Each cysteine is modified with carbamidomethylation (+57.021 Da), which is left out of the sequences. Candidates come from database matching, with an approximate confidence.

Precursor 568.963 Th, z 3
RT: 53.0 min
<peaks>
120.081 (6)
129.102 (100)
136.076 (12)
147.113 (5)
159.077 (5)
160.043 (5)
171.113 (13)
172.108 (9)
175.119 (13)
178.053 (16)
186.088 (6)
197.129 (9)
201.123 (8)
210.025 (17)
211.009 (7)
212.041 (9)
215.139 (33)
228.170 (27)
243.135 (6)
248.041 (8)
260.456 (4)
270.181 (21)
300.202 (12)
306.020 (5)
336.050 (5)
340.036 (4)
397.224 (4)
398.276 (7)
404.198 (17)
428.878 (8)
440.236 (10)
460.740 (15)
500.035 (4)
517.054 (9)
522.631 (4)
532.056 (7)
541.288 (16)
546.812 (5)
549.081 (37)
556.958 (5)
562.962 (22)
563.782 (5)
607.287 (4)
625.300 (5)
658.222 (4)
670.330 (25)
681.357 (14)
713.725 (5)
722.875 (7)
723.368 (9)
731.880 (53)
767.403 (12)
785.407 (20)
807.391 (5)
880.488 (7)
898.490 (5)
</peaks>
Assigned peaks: y1 +R (175.119), y3 +HQ (440.236), y4 +T (541.288), y5 +E (670.330), y6 +H (807.391), y6++ (404.198), y7++ +I (460.740), y11++ (681.357), y12++ +T (731.880), b2 +EL (243.135), b7 (785.407), b8 +I (898.490), y12-H2O++ (722.875), y12-NH3++ (723.368), b7-H2O (767.403), b8-H2O (880.488), a2 (215.139), prec-H2O+++ (562.962), internal TG (159.077), internal GL (171.113)
Peptide matches:
  ELTGLRDIHETHQR, very high
Molecular formula: C71H117N25O24
Theoretical neutral mass: 1703.8703 Da
Share of listed intensity explained: 43%
Backbone bonds with an ion: 8 of 13
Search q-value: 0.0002
Precursor neutral mass: 1703.867 Da
Residues whose order the peaks leave open: E1-L2, G4-D7, H12-Q13

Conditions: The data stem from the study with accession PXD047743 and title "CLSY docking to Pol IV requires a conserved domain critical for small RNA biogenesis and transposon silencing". The material is from Arabidopsis thaliana. Recorded for this sample: material: flowers, immunoprecipitated. Digestion enzyme: trypsin. Instrument of acquisition: Q Exactive.